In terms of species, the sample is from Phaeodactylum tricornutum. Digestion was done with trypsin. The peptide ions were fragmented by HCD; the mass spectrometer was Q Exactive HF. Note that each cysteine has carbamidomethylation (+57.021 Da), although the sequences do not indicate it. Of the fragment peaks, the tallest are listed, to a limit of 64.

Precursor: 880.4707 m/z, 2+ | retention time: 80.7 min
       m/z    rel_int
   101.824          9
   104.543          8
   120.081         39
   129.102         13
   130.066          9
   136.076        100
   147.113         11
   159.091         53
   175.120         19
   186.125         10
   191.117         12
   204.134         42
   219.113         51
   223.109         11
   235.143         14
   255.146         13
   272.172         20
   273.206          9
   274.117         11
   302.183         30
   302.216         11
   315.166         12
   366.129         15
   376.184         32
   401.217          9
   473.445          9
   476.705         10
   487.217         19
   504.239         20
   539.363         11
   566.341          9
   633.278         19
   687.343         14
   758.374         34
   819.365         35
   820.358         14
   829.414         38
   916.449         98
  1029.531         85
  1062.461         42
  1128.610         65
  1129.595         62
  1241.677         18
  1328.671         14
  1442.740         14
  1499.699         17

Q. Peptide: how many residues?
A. It contains 17 residues.

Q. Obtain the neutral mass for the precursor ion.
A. 1758.927 Da, the result of (m/z minus 1.00728) times 2.

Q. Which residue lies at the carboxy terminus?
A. Arginine, written R.

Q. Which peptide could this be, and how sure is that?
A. AFVNSLVLSAATENAPR
Posterior probability: 99%

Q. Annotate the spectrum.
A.
120.081 F immonium
175.120 y1
191.117 a2
219.113 b2
255.146 y2-17
272.172 y2
315.166 internal NSL
687.343 y6
758.374 y7
829.414 y8
916.449 y9
1029.531 y10
1128.610 y11
1241.677 y12
1442.740 y14

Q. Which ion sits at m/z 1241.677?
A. The annotation at m/z 1241.677 is y12, which stands for the last 12 residues (LVLSAATENAPR), charge 1+.